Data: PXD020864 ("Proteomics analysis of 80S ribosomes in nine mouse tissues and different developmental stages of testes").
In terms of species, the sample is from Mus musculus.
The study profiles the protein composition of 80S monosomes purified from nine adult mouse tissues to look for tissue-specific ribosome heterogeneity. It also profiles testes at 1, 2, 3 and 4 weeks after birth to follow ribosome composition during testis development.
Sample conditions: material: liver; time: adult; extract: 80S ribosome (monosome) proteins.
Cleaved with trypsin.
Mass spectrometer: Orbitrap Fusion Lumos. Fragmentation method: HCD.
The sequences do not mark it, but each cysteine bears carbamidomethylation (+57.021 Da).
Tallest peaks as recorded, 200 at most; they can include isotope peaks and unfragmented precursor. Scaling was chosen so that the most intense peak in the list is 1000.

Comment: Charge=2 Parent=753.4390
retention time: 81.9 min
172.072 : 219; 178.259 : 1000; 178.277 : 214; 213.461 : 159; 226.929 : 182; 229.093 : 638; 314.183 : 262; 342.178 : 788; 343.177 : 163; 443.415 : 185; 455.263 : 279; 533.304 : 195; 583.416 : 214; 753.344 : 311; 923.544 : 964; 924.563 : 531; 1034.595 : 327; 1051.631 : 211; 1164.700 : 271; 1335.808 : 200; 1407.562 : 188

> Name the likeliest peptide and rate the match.
1. [Carbamyl]-QGLLQPENPLLLK	probable, 90%

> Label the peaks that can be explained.
* 172.072 = b1
* 229.093 = b2
* 314.183 = a3
* 342.178 = b3
* 455.263 = b4
* 583.416 = y5
* 923.544 = y8
* 1034.595 = y9-NH3
* 1051.631 = y9
* 1164.700 = y10